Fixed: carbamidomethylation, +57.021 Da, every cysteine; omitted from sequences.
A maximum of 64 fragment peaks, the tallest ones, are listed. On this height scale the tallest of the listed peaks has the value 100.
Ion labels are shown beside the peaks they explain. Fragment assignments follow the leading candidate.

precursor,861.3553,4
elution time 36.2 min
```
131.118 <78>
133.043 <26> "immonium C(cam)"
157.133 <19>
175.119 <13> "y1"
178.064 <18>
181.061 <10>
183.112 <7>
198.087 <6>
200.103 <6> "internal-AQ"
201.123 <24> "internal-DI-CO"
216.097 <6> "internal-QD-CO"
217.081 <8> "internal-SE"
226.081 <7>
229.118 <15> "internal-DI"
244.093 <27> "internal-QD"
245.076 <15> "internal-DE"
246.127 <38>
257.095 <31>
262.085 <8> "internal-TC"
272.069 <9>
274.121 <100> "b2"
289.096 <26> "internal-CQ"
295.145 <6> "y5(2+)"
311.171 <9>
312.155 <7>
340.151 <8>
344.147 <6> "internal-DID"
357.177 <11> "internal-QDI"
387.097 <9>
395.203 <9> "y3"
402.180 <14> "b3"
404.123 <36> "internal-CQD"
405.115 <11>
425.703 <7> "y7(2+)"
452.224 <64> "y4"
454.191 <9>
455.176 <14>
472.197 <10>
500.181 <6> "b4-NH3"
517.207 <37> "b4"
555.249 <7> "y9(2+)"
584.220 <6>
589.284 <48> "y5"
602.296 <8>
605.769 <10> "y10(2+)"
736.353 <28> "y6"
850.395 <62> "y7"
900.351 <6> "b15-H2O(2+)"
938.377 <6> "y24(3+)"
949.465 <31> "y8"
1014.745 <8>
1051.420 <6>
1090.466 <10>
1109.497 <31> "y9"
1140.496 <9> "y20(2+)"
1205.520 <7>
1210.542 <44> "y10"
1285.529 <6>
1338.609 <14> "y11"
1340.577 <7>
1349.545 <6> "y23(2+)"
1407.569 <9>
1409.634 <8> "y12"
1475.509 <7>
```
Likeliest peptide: LCQDIDECETGAHQCSEAQTCVNFHGGYR
Assignment confidence: 0.99
Molecular formula: C138H208N44O52S4
Calculated mass: 3441.3867 Da
Error: +1.6 ppm
Bonds covered: 17 of 28
From protein: EGF-containing fibulin-like extracellular matrix protein 2 (Efemp2, Q9WVJ9)
Protein's organism: Mus musculus
Observed mass: 3441.392 Da
Residues whose order the peaks leave open: L1-C2, E7-E9, T10-E17, G27-Y28

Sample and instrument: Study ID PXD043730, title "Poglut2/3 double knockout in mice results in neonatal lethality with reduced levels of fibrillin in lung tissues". Species of origin: Mus musculus. Proteolysis: trypsin. Mass spectrometer Q Exactive, fragmentation HCD.